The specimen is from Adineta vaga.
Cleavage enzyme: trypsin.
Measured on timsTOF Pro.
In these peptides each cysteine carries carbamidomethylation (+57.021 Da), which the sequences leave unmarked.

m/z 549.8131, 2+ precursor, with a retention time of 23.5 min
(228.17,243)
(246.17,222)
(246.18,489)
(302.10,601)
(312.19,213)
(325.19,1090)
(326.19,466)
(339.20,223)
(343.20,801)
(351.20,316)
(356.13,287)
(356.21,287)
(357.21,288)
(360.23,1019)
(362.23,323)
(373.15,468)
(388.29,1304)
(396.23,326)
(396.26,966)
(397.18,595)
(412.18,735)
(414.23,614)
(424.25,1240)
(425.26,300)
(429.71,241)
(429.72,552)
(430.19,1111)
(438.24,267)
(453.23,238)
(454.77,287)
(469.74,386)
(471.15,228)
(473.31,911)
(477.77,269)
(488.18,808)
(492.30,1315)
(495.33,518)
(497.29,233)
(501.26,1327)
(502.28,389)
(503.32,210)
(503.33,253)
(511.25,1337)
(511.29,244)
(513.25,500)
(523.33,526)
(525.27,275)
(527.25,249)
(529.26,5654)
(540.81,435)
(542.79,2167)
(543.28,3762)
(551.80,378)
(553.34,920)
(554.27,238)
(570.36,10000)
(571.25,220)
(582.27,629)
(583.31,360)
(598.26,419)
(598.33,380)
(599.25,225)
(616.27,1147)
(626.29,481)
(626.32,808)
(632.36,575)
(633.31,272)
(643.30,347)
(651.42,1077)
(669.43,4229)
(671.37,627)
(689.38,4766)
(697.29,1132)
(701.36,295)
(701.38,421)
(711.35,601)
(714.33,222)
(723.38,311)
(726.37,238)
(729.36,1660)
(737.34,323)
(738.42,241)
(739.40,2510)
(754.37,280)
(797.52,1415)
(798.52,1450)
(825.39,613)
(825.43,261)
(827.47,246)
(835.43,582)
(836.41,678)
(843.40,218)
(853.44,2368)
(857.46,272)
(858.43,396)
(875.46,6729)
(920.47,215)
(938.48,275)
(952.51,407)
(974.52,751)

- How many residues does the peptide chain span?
  The peptide is 10 residues long.

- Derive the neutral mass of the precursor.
  Mass (neutral) 1097.612 Da, computed as (m/z − 1.00728) × 2.

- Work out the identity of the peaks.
  y2 +VK	246.18
y3 +N	360.23
y4 +L	473.31
y5 +P	570.36
y6 +V	669.43
y7 +K	797.52
y9++ +GE	492.30
b3 +DGE	302.10
b4 +K	430.19
b5 +V	529.26
b6 +P	626.32
b7 +L	739.40
b8 +N	853.44
b9 +V	952.51
y2-H2O	228.17
y3-NH3	343.20
y5-NH3	553.34
b4-H2O	412.18
b5-H2O	511.25
b8-H2O	835.43
b8-NH3	836.41
prec-H2O++	540.81
internal-PLN	325.19
internal-EKV-H2O	339.20
internal-EKV	357.21
internal-GEKV	414.23
internal-VPLN	424.25
y7 M+1	798.52

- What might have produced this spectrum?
  DGEKVPLNVK
Probability: 0.99
Alternative assignments: none in contention

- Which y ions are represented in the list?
  y2, y3, y4, y5, y6, y7 and y9.

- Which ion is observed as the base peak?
  Ion: y5. m/z: 570.36. Corresponds to the last 5 residues (PLNVK), charge 1+.